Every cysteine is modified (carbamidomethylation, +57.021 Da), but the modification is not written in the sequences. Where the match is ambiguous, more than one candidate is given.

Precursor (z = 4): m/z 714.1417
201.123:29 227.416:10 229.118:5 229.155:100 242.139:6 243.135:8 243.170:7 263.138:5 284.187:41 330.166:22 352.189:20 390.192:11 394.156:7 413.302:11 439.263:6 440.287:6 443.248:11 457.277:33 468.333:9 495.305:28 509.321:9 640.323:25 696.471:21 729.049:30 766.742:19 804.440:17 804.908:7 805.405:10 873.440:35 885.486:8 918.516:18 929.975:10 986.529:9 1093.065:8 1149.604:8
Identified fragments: 873.440 -> y15²⁺ | 729.049 -> y20³⁺ | 201.123 -> b2 | 640.323 -> y11²⁺ | 330.166 -> b3 | 766.742 -> y21³⁺ | 804.440 -> y22³⁺ | 443.248 -> b4 | 929.975 -> y16²⁺ | 805.405 -> y14²⁺+i | 986.529 -> y17²⁺ | 1093.065 -> y20²⁺ | 1149.604 -> y21²⁺ | 804.908 -> y14²⁺
Possible peptides:
#1 TVELILGGVLLHTLDAQPRPEPEAER [0.90]
PTMs: none; Elemental formula: C126H209N35O40; Theoretical neutral mass: 2852.5396 Da; Precursor mass error: -0.7 ppm; Explained intensity: 39%; Cleavages seen: 10 of 25; Protein: Phosphoenolpyruvate carboxylase (ppc, Q1D3N4); Observed mass: 2852.538 Da

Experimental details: Derived from Myxococcus xanthus DK 1622. Sample conditions: strain: DK1622 derivative. The proteins underwent trypsin digestion. Spectra were acquired on Q Exactive.